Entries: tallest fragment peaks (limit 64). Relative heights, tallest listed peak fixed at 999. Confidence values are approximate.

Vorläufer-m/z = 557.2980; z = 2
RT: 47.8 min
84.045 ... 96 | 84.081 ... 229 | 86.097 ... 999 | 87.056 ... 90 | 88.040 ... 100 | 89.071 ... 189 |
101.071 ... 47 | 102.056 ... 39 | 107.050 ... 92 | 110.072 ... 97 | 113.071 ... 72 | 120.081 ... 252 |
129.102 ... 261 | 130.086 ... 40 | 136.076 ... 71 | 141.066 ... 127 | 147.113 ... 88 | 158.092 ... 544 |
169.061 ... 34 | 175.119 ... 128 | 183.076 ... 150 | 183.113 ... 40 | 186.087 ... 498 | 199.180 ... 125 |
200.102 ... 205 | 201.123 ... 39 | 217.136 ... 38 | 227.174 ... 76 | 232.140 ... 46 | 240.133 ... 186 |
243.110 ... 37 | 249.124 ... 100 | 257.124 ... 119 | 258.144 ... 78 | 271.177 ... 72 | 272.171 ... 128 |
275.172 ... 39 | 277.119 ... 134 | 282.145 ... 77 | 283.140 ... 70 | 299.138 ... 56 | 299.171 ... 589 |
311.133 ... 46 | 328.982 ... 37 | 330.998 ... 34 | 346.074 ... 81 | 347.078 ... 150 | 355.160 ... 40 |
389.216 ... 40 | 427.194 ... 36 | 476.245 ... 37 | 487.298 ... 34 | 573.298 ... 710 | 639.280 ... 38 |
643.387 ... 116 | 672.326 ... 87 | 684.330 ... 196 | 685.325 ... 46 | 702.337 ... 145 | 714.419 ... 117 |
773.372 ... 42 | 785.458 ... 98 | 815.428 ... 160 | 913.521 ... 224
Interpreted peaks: 147.113 = y1 +K | 275.172 = y2 +Q | 389.216 = y3 +N | 476.245 = y4 +S | 573.298 = y5 +P | 702.337 = y6 +E | 815.428 = y7 +I | 186.087 = b2 +NA | 299.171 = b3 +L | 129.102 = y1-18 | 130.086 = y1-17 | 258.144 = y2-17 | 684.330 = y6-18 | 685.325 = y6-17 | 169.061 = b2-17 | 282.145 = b3-17 | 87.056 = a1 | 158.092 = a2 | 271.177 = a3 | 199.180 = LI-28 internal | 227.174 = LI internal | 243.110 = NQ internal | 427.194 = PSNQ internal | 84.045 = immonium E-18 | 84.081 = immonium K-17 | 86.097 = immonium L/I | 101.071 = immonium Q | 102.056 = immonium E
Proposed peptides: {"NALIEPSNQK": 0.99}
Elemental formula: C47H80N14O17 | Mass error: -1.0 ppm | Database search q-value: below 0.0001 | Protein: Probable glucan 1,3-alpha-glucosidase (LOC100817168, I1JXY2) | Location: 868-877 | Protein's organism: Glycine max | Neutral mass: 1112.581 Da | Order taken from the database: N1-A2

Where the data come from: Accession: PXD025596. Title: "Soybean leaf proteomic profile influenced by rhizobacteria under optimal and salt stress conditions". Source species: Glycine max. The sample was digested using trypsin. Analysis was carried out on Q Exactive HF.